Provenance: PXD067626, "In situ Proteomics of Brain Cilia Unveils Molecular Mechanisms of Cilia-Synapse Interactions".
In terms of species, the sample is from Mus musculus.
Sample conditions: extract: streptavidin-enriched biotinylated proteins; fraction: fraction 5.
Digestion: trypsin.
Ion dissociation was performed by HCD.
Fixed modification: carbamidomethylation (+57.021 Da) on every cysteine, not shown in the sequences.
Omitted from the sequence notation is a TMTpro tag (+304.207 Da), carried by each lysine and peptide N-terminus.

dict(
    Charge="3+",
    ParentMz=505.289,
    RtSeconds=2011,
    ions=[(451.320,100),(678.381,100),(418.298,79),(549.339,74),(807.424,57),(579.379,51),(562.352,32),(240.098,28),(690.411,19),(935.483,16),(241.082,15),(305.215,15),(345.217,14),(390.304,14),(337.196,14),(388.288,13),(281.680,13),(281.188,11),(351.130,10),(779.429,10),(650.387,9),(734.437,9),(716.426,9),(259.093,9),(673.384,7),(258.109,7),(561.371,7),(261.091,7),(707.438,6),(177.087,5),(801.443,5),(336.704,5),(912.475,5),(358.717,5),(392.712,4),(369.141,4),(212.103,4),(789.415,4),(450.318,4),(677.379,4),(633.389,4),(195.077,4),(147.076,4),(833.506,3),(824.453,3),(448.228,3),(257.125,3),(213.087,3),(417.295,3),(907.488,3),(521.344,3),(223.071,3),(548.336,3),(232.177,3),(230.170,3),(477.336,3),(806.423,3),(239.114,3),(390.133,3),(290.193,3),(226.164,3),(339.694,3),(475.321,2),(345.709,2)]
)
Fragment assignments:
451.320: y1 +K
226.164: y1++
579.379: y2 +Q
290.193: y2++
707.438: y3 +Q
418.298: b1 +I
549.339: b2 +M
678.381: b3 +E
807.424: b4 +E
935.483: b5 +Q
561.371: y2-H2O
562.352: y2-NH3
281.680: y2-NH3++
690.411: y3-NH3
345.709: y3-NH3++
789.415: b4-H2O
390.304: a1
521.344: a2
650.387: a3
779.429: a4
907.488: a5
240.098: int(EQ-H2O)
241.082: int(EE-H2O)
257.125: int(QQ)
258.109: int(EQ)
259.093: int(EE)
261.091: int(ME)
390.133: int(MEE)
305.215: tag ion
Hits:
1. IMEEQQK (confidence 99%)
Modified residues: only the fixed ones; Molecular formula: C53[13C]14H114N12[15N]4O20S; Calculated mass: 1512.8467 Da; Backbone bonds with an ion: 6 of 6; Neutral mass: 1512.845 Da